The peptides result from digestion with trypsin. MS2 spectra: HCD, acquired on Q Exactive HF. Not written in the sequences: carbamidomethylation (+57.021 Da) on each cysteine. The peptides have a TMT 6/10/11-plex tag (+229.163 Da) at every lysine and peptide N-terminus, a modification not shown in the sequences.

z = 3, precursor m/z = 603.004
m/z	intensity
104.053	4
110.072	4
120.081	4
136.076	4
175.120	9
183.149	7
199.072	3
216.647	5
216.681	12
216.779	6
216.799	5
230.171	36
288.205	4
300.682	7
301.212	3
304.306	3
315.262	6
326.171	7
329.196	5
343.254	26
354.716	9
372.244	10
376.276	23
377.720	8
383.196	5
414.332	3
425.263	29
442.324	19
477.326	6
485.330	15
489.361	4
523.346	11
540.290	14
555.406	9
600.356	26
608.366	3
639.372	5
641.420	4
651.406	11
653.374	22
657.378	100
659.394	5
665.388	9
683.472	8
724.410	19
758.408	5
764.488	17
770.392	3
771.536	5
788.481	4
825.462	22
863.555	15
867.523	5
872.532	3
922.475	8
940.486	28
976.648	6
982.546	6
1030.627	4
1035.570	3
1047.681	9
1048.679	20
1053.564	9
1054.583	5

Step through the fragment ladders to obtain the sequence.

Given a precursor m/z of 603.004 and a charge of 3+, the neutral mass equals 1805.990 Da.

Beginning at water plus a proton (19.018), read the y ions from the C-terminus:
y1 175.120: +156.102 = R
y2 288.205: +113.085 = L/I
y3 425.263: +137.058 = H
y4 540.290: +115.027 = D
y5 653.374: +113.084 = L/I
y6 724.410: +71.036 = A
y7 825.462: +101.052 = T
y8 940.486: +115.024 = D
y9 1053.564: +113.078 = L/I
Final y -> MH+: 753.43 = an open gap

b series, read from the N-terminus, beginning at a proton (1.007):
b1 301.212: +300.205 = A with the terminal +229.16
b2 372.244: +71.032 = A
b3 485.330: +113.086 = L/I
b4 600.356: +115.026 = D
b5 657.378: +57.022 = G
b7 867.523: +210.145 = a gap, perhaps L/I + P
b8 982.546: +115.023 = D

Between the cleavages of b 657.378 and y 1053.564, by the precursor mass: 97.06 = P

We match the spectrum to AALDGPLDTALDHLR, calculated mass 1805.984 Da. These steps cannot tell L from I.

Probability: 99%
Peak assignments:
| m/z | ion |
|---|---|
| 175.120 | y1 |
| 288.205 | y2 |
| 425.263 | y3 |
| 540.290 | y4 |
| 653.374 | y5 |
| 724.410 | y6 |
| 825.462 | y7 |
| 940.486 | y8 |
| 1053.564 | y9 |
| 301.212 | b1 |
| 372.244 | b2 |
| 485.330 | b3 |
| 600.356 | b4 |
| 657.378 | b5 |
| 867.523 | b7 |
| 982.546 | b8 |
| 922.475 | y8-H2O |
| 1035.570 | y9-H2O |
| 639.372 | b5-H2O |
| 326.171 | PLD internal |
| 383.196 | LDGP internal |
| 110.072 | imm H |
| 230.171 | tag ion |